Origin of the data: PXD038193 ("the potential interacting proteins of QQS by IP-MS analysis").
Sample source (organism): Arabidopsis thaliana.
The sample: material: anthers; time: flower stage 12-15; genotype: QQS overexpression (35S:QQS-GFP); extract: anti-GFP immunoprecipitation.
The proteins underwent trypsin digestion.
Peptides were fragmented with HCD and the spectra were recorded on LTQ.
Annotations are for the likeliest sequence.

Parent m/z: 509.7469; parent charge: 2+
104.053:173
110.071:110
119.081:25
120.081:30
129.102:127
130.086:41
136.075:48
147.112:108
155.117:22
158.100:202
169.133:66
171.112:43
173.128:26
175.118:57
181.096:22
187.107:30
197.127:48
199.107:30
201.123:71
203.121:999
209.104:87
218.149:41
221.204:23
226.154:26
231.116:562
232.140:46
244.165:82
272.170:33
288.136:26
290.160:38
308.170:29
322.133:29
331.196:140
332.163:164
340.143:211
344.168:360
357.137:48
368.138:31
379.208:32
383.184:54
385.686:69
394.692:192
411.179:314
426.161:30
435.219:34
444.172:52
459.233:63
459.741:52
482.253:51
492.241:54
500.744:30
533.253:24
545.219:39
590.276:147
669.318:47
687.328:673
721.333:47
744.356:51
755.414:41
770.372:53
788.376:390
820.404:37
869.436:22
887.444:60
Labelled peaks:
m/z 147.112: y1 +K
m/z 244.165: y2 +P
m/z 331.196: y3 +S
m/z 533.253: y5 +SD
m/z 590.276: y6 +G
m/z 687.328: y7 +P
m/z 344.168: y7(2+)
m/z 788.376: y8 +T
m/z 394.692: y8(2+)
m/z 887.444: y9 +V
m/z 231.116: b2 +MV
m/z 332.163: b3 +T
m/z 129.102: y1-18
m/z 130.086: y1-17
m/z 226.154: y2-18
m/z 669.318: y7-18
m/z 770.372: y8-18
m/z 385.686: y8-18(2+)
m/z 869.436: y9-18
m/z 435.219: y9-18(2+)
m/z 203.121: a2
m/z 500.744: precursor-18(2+)
m/z 171.112: int(TP-28)
m/z 173.128: int(VT-28)
m/z 181.096: int(TP-18)
m/z 199.107: int(TP)
m/z 201.123: int(VT)
m/z 357.137: int(PGSD)
m/z 444.172: int(PGSDS)
m/z 104.053: immonium M
Candidates, best first:
1) MVTPGSDSPK (99%)
PTMs: none | Molecular formula: C42H71N11O16S | Monoisotopic mass: 1017.4801 Da | Share of listed intensity explained: 70% | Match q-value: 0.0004 | Order not fixed by the main ion series: S6-D7